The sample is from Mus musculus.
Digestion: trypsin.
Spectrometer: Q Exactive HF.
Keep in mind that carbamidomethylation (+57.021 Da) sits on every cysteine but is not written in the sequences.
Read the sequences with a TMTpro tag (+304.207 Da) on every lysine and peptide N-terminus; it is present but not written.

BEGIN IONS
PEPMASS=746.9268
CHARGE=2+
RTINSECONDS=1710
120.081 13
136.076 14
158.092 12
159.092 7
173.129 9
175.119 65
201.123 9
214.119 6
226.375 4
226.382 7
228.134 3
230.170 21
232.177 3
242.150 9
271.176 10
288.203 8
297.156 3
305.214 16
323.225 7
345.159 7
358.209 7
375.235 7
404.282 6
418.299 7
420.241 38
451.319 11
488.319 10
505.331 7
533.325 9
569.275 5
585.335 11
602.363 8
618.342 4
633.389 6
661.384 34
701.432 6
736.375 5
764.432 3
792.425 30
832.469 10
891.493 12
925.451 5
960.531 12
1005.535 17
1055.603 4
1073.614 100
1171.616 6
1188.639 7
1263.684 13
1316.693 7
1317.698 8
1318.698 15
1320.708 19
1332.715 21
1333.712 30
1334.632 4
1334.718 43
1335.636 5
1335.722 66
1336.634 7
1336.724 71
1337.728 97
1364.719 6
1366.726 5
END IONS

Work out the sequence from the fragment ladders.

The precursor at m/z 746.9268 with charge 2+ has a neutral mass of 1491.839 Da.

y series, read from the C-terminus, starting from water plus a proton (19.018):
y1 175.119: +156.101 = R
y2 288.203: +113.084 = L/I
y3 375.235: +87.032 = S
y4 488.319: +113.084 = L/I
y5 602.363: +114.044 = N
y6 701.432: +99.069 = V
y7 832.469: +131.037 = M
y8 960.531: +128.062 = Q
y9 1073.614: +113.083 = L/I
Interval from the last y ion to the full peptide (MH+): 419.23 = D with the terminal +304.21

b ladder from the N-terminus, baseline proton = 1.007:
b1 420.241: +419.234 = D with the terminal +304.21
b2 533.325: +113.084 = L/I
b3 661.384: +128.059 = Q
b4 792.425: +131.041 = M
b5 891.493: +99.068 = V
b6 1005.535: +114.042 = N

Match: DLQMVNISLR, calculated mass 1491.840 Da. The steps do not tell L from I, so the letters chosen there are not shown by the ladders.

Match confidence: confident, 99%
Fragment matches: 175.119 y1; 288.203 y2; 375.235 y3; 488.319 y4; 602.363 y5; 701.432 y6; 832.469 y7; 960.531 y8; 1073.614 y9; 420.241 b1; 533.325 b2; 661.384 b3; 792.425 b4; 891.493 b5; 1005.535 b6; 158.092 y1-NH3; 271.176 y2-NH3; 358.209 y3-NH3; 585.335 y5-NH3; 1055.603 y9-H2O; 505.331 a2; 633.389 a3; 764.432 a4; 173.129 IS-CO internal; 201.123 IS internal; 214.119 VN internal; 228.134 NI internal; 242.150 LQ internal; 345.159 MVN internal; 305.214 whole tag